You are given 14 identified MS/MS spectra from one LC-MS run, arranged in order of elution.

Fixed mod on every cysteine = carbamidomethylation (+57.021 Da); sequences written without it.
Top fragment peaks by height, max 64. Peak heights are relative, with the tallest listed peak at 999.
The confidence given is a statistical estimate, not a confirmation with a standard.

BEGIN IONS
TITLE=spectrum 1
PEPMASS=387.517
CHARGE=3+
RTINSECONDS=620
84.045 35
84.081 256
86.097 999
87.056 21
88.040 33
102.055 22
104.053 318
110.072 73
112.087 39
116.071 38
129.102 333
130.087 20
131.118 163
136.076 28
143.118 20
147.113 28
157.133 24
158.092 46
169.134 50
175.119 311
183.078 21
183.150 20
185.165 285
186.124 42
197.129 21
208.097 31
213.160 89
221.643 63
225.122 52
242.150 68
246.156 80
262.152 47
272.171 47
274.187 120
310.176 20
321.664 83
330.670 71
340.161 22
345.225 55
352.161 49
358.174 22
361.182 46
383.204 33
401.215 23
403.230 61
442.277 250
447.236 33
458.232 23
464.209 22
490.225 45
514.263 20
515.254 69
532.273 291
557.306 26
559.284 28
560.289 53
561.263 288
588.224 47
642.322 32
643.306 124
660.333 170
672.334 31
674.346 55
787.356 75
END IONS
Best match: MGGKDDDPVAR (very strong, 99%)
Peak annotations:
84.081 → imm K-NH3
88.040 → imm D
104.053 → imm M
112.087 → imm R-NH3
158.092 → y1-NH3
175.119 → y1
221.643 → y4²⁺
246.156 → y2
345.225 → y3
358.174 → internal GGKD
442.277 → y4
458.232 → y8²⁺
515.254 → y10²⁺
557.306 → y5
672.334 → y6
787.356 → y7

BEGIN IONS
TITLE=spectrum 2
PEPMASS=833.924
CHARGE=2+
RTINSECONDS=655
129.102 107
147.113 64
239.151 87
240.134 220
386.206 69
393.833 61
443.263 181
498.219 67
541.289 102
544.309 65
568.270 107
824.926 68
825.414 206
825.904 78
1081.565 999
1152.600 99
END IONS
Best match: QKEEAPPSGAQTPAAGK (strong, 90%)
Peak annotations:
129.102 → y1-H2O
147.113 → y1
239.151 → b2-H2O
240.134 → b2-NH3
386.206 → b3
443.263 → y5
498.219 → b4-NH3
541.289 → y12²⁺
544.309 → y6
568.270 → b5-H2O
824.926 → parent-H2O²⁺
825.414 → parent-NH3²⁺
1081.565 → y12
1152.600 → y13

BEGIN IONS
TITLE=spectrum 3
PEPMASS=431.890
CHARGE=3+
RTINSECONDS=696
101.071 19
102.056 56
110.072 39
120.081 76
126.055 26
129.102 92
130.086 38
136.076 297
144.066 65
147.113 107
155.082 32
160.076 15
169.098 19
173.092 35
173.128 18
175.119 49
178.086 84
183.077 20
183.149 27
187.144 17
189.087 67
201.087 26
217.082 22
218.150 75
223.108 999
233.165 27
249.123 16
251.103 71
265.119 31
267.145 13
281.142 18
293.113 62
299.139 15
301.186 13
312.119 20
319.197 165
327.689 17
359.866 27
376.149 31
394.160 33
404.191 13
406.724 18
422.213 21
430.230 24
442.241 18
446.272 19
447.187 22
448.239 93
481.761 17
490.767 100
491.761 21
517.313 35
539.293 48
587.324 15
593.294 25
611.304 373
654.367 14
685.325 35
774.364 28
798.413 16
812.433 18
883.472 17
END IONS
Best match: DTPPAGTHATAVR (strong, 90%)
Peak annotations:
110.072 → imm H
175.119 → y1
189.087 → a2
217.082 → b2
327.689 → y6²⁺
359.866 → y11³⁺
406.724 → y8²⁺
442.241 → y9²⁺
446.272 → y4
481.761 → y10-H2O²⁺
490.767 → y10²⁺
517.313 → y5
539.293 → y11²⁺
654.367 → y6
812.433 → y8
883.472 → y9
Likely co-fragmented peptide: SYYETAK, 2+, precursor 431.20. Ions: y1 147.113, y2 218.150, b2 251.103, y3 319.197, y4 448.239, y5 611.304, y6 774.364

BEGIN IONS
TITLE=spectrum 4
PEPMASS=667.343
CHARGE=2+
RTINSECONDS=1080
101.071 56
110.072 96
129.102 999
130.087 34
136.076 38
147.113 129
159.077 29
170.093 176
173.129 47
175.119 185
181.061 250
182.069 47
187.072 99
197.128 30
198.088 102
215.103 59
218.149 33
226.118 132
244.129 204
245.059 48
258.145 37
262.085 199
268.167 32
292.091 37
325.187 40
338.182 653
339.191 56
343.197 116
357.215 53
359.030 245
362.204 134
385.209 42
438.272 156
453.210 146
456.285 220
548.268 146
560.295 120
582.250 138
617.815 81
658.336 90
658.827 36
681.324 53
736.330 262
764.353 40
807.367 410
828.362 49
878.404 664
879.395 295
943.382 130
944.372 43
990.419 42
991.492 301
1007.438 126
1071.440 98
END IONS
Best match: VDKLAAGMGEGSAK (very strong, 99%)
Peak annotations:
129.102 → y1-H2O
130.087 → y1-NH3
147.113 → y1
215.103 → b2
218.149 → y2
325.187 → b3-H2O
343.197 → b3
357.215 → internal DKL
362.204 → y4
438.272 → b4-H2O
456.285 → b4
548.268 → y6
560.295 → y12²⁺
617.815 → y13²⁺
658.336 → parent-H2O²⁺
658.827 → parent-NH3²⁺
736.330 → y8
807.367 → y9
878.404 → y10
991.492 → y11
Likely co-fragmented peptide: NM[+15.9949]QDM[+15.9949]VEDYR, 2+, precursor 666.76. Ions: y1 175.119, b2 262.085, y2 338.182, y3 453.210, y4 582.250, y5 681.324, y6 828.362, y7 943.382, y8 1071.440

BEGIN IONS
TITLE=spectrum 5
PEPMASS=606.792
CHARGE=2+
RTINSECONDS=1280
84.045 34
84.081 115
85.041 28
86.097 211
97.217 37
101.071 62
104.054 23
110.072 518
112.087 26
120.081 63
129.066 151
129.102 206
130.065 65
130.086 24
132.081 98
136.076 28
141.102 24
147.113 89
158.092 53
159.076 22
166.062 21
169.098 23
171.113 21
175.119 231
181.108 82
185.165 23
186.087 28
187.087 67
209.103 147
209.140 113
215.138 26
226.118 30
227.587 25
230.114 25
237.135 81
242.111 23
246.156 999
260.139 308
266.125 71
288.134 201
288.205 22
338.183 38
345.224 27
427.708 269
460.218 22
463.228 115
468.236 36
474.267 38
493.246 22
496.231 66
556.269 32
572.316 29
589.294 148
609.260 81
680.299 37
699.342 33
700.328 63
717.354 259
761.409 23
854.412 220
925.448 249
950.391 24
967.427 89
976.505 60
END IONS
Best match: TWAHQDLDAR (very strong, 99%)
Peak annotations:
84.045 → imm Q-NH3
86.097 → imm L/I
101.071 → imm Q
110.072 → imm H
112.087 → imm R-NH3
158.092 → y1-NH3
175.119 → y1
181.108 → internal AH-CO
209.103 → internal AH
246.156 → y2
260.139 → a2
266.125 → internal HQ
288.134 → b2
427.708 → y7²⁺
463.228 → y8²⁺
468.236 → a4
474.267 → y4
496.231 → b4
556.269 → y9²⁺
589.294 → y5
699.342 → y6-H2O
700.328 → y6-NH3
717.354 → y6
854.412 → y7
925.448 → y8
950.391 → b8-NH3
967.427 → b8

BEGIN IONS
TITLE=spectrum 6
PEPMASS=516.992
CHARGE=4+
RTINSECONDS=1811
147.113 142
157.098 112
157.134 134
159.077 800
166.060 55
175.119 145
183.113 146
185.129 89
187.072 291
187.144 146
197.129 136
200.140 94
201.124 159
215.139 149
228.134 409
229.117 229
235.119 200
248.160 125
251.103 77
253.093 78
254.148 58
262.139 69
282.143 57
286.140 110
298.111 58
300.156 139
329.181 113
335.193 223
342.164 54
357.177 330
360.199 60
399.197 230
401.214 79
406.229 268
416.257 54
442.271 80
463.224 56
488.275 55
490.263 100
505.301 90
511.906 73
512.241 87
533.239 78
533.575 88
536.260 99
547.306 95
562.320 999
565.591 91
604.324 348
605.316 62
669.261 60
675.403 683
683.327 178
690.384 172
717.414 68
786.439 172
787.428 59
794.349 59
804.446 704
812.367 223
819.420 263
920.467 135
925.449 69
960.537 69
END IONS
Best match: DALAPHM[+15.9949]SAETLEFHHDK (very strong, 99%)
Peak annotations:
147.113 → y1
159.077 → a2
187.072 → b2
262.139 → y2
282.143 → b3-H2O
300.156 → b3
342.164 → y5²⁺
399.197 → y3
463.224 → y7²⁺
533.239 → y13³⁺
533.575 → y13³⁺ isotope
536.260 → y4
565.591 → y14³⁺
669.261 → internal PHM[+15.9949]SAE
683.327 → y5
794.349 → y6-H2O
812.367 → y6
925.449 → y7

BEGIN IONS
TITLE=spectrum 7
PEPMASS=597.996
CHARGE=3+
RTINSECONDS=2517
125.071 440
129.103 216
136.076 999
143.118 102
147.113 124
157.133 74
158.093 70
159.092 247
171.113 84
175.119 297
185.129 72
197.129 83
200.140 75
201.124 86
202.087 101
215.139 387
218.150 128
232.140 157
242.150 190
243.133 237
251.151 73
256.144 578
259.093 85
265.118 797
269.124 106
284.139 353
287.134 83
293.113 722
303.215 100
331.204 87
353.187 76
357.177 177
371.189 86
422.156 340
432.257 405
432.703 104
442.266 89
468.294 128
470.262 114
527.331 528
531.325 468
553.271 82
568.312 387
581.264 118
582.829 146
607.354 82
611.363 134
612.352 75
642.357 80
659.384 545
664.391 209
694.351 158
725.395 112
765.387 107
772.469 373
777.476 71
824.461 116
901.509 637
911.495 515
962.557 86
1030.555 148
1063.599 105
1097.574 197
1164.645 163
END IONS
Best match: LEGTQVTTNALHPGVVR (very strong, 99%)
Peak annotations:
158.093 → y1-NH3
175.119 → y1
215.139 → a2
243.133 → b2
527.331 → y5
582.829 → y11²⁺
664.391 → y6
777.476 → y7
962.557 → y9
1063.599 → y10
1164.645 → y11

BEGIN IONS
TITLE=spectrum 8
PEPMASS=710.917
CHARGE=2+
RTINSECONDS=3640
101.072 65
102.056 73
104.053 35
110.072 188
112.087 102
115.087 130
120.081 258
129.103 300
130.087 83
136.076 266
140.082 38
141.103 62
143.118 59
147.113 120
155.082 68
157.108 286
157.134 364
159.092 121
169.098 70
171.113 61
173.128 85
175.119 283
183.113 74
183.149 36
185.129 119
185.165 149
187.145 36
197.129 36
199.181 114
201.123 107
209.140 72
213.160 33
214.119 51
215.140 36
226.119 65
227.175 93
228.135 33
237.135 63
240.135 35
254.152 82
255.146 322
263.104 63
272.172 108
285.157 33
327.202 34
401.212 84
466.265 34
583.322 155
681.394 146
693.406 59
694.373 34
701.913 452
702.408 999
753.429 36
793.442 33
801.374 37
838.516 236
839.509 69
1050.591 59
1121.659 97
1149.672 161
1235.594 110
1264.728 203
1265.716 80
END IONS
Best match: RPSLEPLLSGVPR (very strong, 99%)
Peak annotations:
102.056 → imm E
112.087 → imm R-NH3
157.108 → y1-H2O
175.119 → y1
237.135 → b2-NH3
254.152 → internal GVP
255.146 → y2-NH3
272.172 → y2
583.322 → b5
701.913 → parent-H2O²⁺
702.408 → parent-NH3²⁺
838.516 → y8
1050.591 → b10
1149.672 → b11
1264.728 → y12

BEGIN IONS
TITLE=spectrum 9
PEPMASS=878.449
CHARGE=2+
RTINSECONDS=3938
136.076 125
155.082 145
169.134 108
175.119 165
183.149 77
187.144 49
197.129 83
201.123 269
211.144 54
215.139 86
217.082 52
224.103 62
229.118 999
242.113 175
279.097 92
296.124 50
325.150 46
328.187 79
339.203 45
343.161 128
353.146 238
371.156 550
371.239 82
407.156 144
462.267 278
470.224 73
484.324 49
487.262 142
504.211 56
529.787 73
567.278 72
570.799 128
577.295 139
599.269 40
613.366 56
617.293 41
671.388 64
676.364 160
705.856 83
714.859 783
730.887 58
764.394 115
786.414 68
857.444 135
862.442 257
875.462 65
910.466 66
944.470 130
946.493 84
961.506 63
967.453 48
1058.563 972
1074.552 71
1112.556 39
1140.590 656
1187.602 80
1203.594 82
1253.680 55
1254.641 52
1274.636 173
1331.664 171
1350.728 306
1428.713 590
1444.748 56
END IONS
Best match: VEVPGSEPVWVDTSVR (very strong, 99%)
Peak annotations:
155.082 → internal PG
169.134 → internal VP-CO
175.119 → y1
197.129 → internal VP
201.123 → a2
217.082 → internal SE
224.103 → internal PGS-H2O
229.118 → b2
242.113 → internal PGS
328.187 → b3
371.156 → internal PGSE
462.267 → y4
529.787 → y9²⁺
567.278 → internal PGSEPV
577.295 → y5
676.364 → y6
705.856 → y13-H2O²⁺
714.859 → y13²⁺
764.394 → y14²⁺
862.442 → y7
961.506 → y8
1058.563 → y9
1187.602 → y10
1274.636 → y11
1331.664 → y12
1428.713 → y13
Likely co-fragmented peptide: VDDEGNTIKDETDFTVADAIPGSAR, 3+, precursor 879.41. Ions: y5 487.262, y7 671.388, y8 786.414, y9 857.444

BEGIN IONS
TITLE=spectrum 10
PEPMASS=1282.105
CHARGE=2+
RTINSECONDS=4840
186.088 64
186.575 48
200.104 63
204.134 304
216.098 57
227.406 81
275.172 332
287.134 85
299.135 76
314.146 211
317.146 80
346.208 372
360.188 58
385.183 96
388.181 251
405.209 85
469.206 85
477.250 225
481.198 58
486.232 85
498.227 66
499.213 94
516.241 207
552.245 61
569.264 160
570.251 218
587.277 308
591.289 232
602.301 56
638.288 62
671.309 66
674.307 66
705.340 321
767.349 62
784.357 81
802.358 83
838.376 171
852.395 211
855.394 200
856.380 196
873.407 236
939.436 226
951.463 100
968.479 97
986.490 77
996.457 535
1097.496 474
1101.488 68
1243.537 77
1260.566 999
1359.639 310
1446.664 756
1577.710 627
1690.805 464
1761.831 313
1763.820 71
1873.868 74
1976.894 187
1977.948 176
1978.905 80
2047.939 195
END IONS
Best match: TTNAQASQALMSVYTGSFNNMAAGK (very strong, 99%)
Peak annotations:
186.088 → internal NA
200.104 → internal AQ
204.134 → y2
216.098 → internal TN
275.172 → y3
287.134 → internal TNA
299.135 → b3-H2O
314.146 → internal NAQ
317.146 → b3
346.208 → y4
360.188 → a4
385.183 → internal NAQA
388.181 → b4
477.250 → y5
498.227 → b5-H2O
499.213 → b5-NH3
516.241 → b5
569.264 → b6-H2O
570.251 → b6-NH3
587.277 → b6
591.289 → y6
671.309 → y13-H2O²⁺
674.307 → b7
705.340 → y7
784.357 → b8-H2O
802.358 → b8
852.395 → y8
855.394 → b9-H2O
856.380 → b9-NH3
873.407 → b9
939.436 → y9
968.479 → b10-H2O
986.490 → b10
996.457 → y10
1097.496 → y11
1243.537 → y12-NH3
1260.566 → y12
1359.639 → y13
1446.664 → y14
1577.710 → y15
1690.805 → y16
1761.831 → y17
1976.894 → y19
2047.939 → y20

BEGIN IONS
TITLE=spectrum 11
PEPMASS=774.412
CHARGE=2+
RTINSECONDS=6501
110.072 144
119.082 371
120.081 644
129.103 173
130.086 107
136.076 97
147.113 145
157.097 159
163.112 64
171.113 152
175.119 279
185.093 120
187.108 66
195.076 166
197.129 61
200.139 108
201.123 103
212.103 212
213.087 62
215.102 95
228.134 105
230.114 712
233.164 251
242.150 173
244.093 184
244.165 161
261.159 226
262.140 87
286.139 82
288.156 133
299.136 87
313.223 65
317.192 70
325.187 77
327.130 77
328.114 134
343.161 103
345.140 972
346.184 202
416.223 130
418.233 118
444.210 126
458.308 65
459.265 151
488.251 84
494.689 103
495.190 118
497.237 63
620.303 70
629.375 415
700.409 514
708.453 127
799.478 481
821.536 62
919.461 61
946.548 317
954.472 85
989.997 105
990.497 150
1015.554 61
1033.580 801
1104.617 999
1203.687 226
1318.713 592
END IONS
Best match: TQDVASFVAGLLGNR (very strong, 99%)
Peak annotations:
120.081 → imm F
171.113 → internal VA
175.119 → y1
187.108 → internal DV-CO
212.103 → b2-H2O
213.087 → b2-NH3
215.102 → internal DV
228.134 → internal VAG
230.114 → b2
242.150 → internal AGL
244.093 → internal QD
286.139 → internal DVA
327.130 → b3-H2O
328.114 → b3-NH3
343.161 → internal QDV
345.140 → b3
346.184 → y3
444.210 → b4
459.265 → y4
497.237 → b5-H2O
629.375 → y6
700.409 → y7
799.478 → y8
919.461 → b9
946.548 → y9
1033.580 → y10
1104.617 → y11
1203.687 → y12
1318.713 → y13

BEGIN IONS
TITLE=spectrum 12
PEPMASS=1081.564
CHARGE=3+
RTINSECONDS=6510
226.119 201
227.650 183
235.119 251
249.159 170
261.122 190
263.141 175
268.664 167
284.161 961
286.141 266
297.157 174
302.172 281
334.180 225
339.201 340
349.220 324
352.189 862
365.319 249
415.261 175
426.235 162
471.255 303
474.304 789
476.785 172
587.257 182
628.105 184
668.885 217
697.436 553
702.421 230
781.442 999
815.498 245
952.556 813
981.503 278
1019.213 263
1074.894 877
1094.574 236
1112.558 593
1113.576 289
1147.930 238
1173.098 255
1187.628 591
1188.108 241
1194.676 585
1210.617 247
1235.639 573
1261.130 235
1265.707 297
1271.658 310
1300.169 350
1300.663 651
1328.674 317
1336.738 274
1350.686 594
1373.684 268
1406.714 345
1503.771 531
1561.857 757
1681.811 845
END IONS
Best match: STIIQTGPVHSGLCTEPQAALEHLLDTVVR (strong, 90%)
Peak annotations:
226.119 → internal PQ
284.161 → b3-H2O
297.157 → internal PQA
302.172 → b3
415.261 → b4
474.304 → y4
476.785 → y8²⁺
668.885 → y12²⁺
702.421 → y6
781.442 → y14²⁺
815.498 → y7
952.556 → y8
1194.676 → y10
1265.707 → y11
1271.658 → y23²⁺
1300.169 → y24²⁺
1300.663 → y24²⁺ isotope
1336.738 → y12
1350.686 → y25²⁺
1561.857 → y14
1681.811 → b16

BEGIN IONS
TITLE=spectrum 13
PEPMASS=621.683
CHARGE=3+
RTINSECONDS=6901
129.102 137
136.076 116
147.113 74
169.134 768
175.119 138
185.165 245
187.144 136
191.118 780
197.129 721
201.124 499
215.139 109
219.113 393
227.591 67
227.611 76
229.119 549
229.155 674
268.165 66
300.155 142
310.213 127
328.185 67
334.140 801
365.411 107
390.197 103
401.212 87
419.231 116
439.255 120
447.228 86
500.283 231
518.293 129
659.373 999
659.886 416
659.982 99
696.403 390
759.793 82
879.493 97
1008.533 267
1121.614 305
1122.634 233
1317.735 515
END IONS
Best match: FADIVPVLETFLKQDK (very strong, 99%)
Peak annotations:
129.102 → y1-H2O
147.113 → y1
169.134 → internal VP-CO
191.118 → a2
197.129 → internal VP
201.124 → internal DI-CO
219.113 → b2
229.119 → internal DI
300.155 → internal ADI
310.213 → internal IVP
328.185 → internal DIV
334.140 → b3
390.197 → y3
419.231 → a4
439.255 → internal PVLE
447.228 → b4
500.283 → y4-H2O
518.293 → y4
659.373 → y11²⁺
879.493 → y7
1008.533 → y8
1121.614 → y9
1317.735 → y11

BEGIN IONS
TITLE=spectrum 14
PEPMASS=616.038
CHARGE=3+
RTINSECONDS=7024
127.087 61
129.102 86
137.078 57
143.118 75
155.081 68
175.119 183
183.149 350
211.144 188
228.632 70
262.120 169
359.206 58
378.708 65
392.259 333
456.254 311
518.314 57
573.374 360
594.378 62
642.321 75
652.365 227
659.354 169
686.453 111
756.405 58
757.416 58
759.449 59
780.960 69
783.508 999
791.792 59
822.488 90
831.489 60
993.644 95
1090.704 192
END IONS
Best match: GLFNVAGPPPIPLSVIVR (strong, 90%)
Peak annotations:
127.087 → internal GP-CO
143.118 → a2
155.081 → internal GP
175.119 → y1
183.149 → internal PI-CO
211.144 → internal PI
262.120 → internal FN
392.259 → y7²⁺
573.374 → y5
594.378 → y11²⁺
642.321 → b7-NH3
659.354 → b7
686.453 → y6
756.405 → b8
783.508 → y7
993.644 → y9
1090.704 → y10

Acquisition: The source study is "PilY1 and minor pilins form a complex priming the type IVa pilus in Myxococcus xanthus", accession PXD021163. Source organism: Myxococcus xanthus DK 1622. Sample details: strain: DK1622 derivative. The protease used was trypsin. Acquisition instrument: Q Exactive.